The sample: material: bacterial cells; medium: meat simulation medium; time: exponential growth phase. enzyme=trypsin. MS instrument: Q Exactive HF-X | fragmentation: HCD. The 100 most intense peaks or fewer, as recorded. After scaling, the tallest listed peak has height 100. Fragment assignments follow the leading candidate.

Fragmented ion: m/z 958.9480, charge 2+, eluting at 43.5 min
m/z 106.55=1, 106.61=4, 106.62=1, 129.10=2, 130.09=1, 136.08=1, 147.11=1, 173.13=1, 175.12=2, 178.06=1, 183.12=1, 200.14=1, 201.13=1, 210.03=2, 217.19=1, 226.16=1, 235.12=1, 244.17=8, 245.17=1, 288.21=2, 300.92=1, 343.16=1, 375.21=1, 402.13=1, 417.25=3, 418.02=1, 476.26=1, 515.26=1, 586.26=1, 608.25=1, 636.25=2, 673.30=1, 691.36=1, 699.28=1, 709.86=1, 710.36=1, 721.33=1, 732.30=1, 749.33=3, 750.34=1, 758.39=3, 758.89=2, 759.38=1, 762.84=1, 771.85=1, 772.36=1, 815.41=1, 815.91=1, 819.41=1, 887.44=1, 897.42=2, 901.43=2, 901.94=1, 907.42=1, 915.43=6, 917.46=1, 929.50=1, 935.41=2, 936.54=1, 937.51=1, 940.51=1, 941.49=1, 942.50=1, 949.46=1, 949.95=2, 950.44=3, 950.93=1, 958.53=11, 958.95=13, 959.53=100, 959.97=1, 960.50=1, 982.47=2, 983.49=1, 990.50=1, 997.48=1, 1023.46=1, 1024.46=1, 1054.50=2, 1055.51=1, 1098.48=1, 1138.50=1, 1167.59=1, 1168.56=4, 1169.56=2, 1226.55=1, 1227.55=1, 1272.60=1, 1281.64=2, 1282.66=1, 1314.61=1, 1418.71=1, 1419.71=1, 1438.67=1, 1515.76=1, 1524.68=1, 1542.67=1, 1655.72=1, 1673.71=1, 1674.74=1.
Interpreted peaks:
ion	m/z
y1+	147.11
y2+	244.17
y3+	375.21
y4+	476.26
y6+	691.36
y7+	819.41
y8+	982.47
y9+	1168.56
y10+	1281.64
y11+	1418.71
y11++	709.86
y12+	1515.76
y12++	758.39
y13++	815.41
y15++	901.43
b4+	402.13
b6+	636.25
b7+	749.33
b8+	935.41
b9+	1098.48
b10+	1226.55
b13+	1542.67
b13++	771.85
b14+	1673.71
y1-H2O+	129.10
y1-NH3+	130.09
y2-H2O+	226.16
b13-H2O+	1524.68
b13-H2O++	762.84
b14-H2O+	1655.72
a6+	608.25
a7+	721.33
a8+	907.42
prec-H2O++	949.95
prec-NH3++	950.44
prec++	958.95
int. PH	235.12
immonium Y	136.08
y2+ M+1	245.17
y11++ M+1	710.36
y12++ M+1	758.89
b13++ M+1	772.36
y13++ M+1	815.91
y15++ M+1	901.94
prec-NH3++ M+1	950.93
y9+ M+1	1169.56
b10+ M+1	1227.55
y11+ M+1	1419.71
First choice: DGDNPHLWYQSQTMPK
Assignment confidence: secure, 99%
Not ruled out: n/a
Mods: none
Calculated mass: 1915.8523 Da
Bonds covered: 13 of 15
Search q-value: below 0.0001
Neutral mass: 1915.881 Da
Residues the ladder does not order: G2-D3, S11-Q12